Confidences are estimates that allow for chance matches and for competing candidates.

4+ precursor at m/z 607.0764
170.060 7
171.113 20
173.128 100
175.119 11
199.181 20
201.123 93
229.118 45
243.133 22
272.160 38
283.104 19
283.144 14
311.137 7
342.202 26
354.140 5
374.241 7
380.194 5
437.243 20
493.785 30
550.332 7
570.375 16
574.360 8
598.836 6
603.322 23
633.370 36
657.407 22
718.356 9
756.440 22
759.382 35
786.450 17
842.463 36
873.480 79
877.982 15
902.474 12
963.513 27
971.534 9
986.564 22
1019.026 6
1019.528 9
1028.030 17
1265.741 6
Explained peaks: 374.24 -> y3, 574.36 -> y5, 1265.74 -> y11, 633.37 -> y11++, 756.44 -> y13++, 842.46 -> y15++, 877.98 -> y16++, 963.51 -> y18++, 1028.03 -> y19++, 201.12 -> b2, 272.16 -> b3, 1019.03 -> y19-H2O++, 1019.53 -> y19-NH3++, 173.13 -> a2, 171.11 -> internal-AV, 229.12 -> internal-VE
First choice: SLAVEGNAGDFVGLDRLHSLVQK
Conf.: 0.90
Alternative assignments: none
Modifications: none
Monoisotopic mass: 2424.2761 Da
Precursor mass error: +0.2 ppm
Measured neutral mass: 2424.276 Da
Stretches of unproven order: S1-L2, G6-N7, G9-D10, F11-V12, G13-H18, S19-L20, V21-K23

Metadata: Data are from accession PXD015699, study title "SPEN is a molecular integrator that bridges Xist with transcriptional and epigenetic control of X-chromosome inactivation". The sample analysed here came from Mus musculus. Conditions of this sample: material: nuclear extract; extract: GFP-trap immunoprecipitate. Peptides were generated by digestion with trypsin. Fragmentation by HCD; spectra measured on Q Exactive HF-X.